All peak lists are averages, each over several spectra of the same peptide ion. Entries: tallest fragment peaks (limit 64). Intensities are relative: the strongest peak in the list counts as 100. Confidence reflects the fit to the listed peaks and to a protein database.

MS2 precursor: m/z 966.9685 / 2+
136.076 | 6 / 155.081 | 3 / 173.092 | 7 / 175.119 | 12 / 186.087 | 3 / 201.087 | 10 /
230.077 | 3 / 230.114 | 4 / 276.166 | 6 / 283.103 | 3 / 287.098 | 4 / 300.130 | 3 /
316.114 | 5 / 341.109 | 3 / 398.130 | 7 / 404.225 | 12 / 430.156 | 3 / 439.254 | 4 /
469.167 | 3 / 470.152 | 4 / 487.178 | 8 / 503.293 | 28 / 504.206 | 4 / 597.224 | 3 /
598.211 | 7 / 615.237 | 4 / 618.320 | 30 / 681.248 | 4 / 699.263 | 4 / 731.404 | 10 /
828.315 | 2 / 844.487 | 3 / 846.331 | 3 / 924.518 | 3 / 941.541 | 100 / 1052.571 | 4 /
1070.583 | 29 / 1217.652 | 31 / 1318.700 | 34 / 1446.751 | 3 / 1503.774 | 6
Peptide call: AEDNGQTFEPLIDVQTR 99%
Modifications: none
Chemical formula: C82H129N23O31
Backbone bonds with an ion: 15 of 16
Protein: Probable multidrug ABC transporter permease YbhS (ybhS, P0AFQ2)
Protein positions: 154-170
Organism: Escherichia coli
Labelled peaks:
y8	941.541
y11	1318.700
y10	1217.652
y5	618.320
y9	1070.583
y4	503.293
y1	175.119
y3	404.225
b2	201.087
y6	731.404
b5	487.178
a2	173.092
b6-NH3	598.211
y13	1503.774
y2	276.166
b3	316.114
y9-H2O	1052.571
int(DNG)	287.098
int(PLID)	439.254
int(QT)	230.114
b7-NH3	699.263
b5-NH3	470.152
b6	615.237
int(GQ)	186.087
y7	844.487
int(DN)	230.077
b4	430.156
y12	1446.751
b6-H2O	597.224
b5-H2O	469.167
y8-NH3	924.518
b8-NH3	846.331
int(NGQ)	300.130

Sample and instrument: Sample organism: Escherichia coli. Fragmentation type: HCD.